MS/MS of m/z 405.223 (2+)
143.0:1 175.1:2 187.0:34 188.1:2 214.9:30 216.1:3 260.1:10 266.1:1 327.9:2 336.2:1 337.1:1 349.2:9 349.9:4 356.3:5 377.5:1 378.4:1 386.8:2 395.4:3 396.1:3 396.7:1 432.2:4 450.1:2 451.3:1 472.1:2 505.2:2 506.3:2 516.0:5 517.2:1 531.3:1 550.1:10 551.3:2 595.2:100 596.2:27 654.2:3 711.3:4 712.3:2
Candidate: TLYGDLK
Match probability: 0.80
Alternatives: -
What each peak is: 595.2 is y5; 187.0 is a2; 214.9 is b2; 596.2 is y5 M+1; 260.1 is y2; 550.1 is b5; 432.2 is y4; 396.1 is parent-H2O^2; 551.3 is b5 M+1

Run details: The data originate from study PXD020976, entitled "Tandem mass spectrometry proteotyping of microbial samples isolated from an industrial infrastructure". Cell pellets lysed in LDS buffer with bead-beating, short SDS-PAGE migration, in-gel trypsin digestion, nanoLC C18 gradient, LTQ-Orbitrap XL MS/MS. Digest: trypsin. Fragments were measured at unit resolution, so match them within 0.5 m/z.